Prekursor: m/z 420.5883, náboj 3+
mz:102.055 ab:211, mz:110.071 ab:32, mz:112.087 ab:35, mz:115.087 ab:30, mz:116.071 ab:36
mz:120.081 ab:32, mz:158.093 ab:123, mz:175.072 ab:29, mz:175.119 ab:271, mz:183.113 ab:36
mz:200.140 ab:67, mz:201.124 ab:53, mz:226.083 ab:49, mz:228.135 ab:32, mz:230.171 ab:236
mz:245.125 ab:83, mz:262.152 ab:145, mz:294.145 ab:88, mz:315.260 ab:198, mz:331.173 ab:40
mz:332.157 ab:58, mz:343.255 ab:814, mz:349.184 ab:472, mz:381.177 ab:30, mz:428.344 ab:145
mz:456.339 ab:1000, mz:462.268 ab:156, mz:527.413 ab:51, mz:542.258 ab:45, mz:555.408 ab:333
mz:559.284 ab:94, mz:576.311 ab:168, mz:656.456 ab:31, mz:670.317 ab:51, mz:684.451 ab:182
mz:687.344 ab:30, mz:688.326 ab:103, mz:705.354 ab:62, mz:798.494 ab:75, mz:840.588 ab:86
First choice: (+229.16)-LIVENLSSR
Conf.: almost certain, 99%
Chemical formula: C52[13C]4H99N14[15N]O17; Matched intensity: 92%; Bond coverage: 8 of 8; Stretches of unproven order: none
Annotated peaks: 102.055 is E immonium; 112.087 is R-17 immonium; 158.093 is y1-17; 175.072 is int. SS; 175.119 is y1; 183.113 is int. LS-18; 200.140 is int. NL-28; 201.124 is int. LS; 228.135 is int. NL; 230.171 is tag ion; 245.125 is y2-17; 262.152 is y2; 315.260 is a1; 331.173 is y3-18; 332.157 is y3-17; 343.255 is b1; 349.184 is y3; 428.344 is a2; 456.339 is b2; 462.268 is y4; 527.413 is a3; 555.408 is b3; 559.284 is y5-17; 576.311 is y5; 656.456 is a4; 684.451 is b4; 687.344 is y6-18; 688.326 is y6-17; 705.354 is y6; 798.494 is b5

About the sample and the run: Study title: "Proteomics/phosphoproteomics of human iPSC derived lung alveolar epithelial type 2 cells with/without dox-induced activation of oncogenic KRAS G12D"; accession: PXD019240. Species: Homo sapiens. Experimental condition: strain: iPSC line with NKX2-1 GFP and SFTPC tdTomato reporters; material: iPSC-derived alveolar epithelial type 2 cells; genotype: doxycycline-inducible KRAS G12D in AAVS1; extract: whole proteome; tmt mix: doxycycline vs vehicle. Protease used: trypsin. For these measurements the instrument was Q Exactive HF-X. These are deconvoluted peaks, so an ion of higher charge, the precursor included, can appear at its 1+ m/z.